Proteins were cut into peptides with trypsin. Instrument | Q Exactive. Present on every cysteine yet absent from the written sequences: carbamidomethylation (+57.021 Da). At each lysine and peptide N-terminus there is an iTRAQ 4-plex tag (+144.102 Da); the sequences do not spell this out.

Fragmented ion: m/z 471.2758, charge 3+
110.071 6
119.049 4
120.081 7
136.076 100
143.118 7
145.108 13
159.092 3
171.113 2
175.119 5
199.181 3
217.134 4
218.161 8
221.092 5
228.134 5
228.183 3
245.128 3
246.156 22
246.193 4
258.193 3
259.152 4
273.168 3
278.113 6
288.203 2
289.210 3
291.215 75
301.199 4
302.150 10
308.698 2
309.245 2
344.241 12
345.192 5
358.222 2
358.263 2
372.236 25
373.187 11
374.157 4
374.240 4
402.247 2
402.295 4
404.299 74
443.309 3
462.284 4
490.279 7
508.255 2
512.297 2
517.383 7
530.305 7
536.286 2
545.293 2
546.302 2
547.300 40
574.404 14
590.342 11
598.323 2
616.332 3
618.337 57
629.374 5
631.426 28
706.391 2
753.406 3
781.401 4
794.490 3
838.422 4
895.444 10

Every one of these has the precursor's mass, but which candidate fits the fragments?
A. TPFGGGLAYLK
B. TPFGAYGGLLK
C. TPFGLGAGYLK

Final answer: B, TPFGAYGGLLK. Matched b and y ions stand at 5 for A, 13 for B and 5 for C.

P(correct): 99%
Annotation:
* 120.081 = imm(F)
* 136.076 = imm(Y)
* 143.118 = int(GL-CO)
* 145.108 = intact tag
* 171.113 = int(GL)
* 217.134 = int(PF-CO)
* 218.161 = a1
* 221.092 = int(YG)
* 228.134 = int(GGL)
* 245.128 = int(PF)
* 246.156 = b1
* 278.113 = int(YGG)
* 291.215 = y1
* 302.150 = int(PFG)
* 373.187 = int(PFGA)
* 404.299 = y2
* 462.284 = a3
* 490.279 = b3
* 517.383 = y3
* 547.300 = b4
* 574.404 = y4
* 590.342 = a5
* 618.337 = b5
* 631.426 = y5
* 753.406 = a6
* 781.401 = b6
* 794.490 = y6
* 838.422 = b7
* 895.444 = b8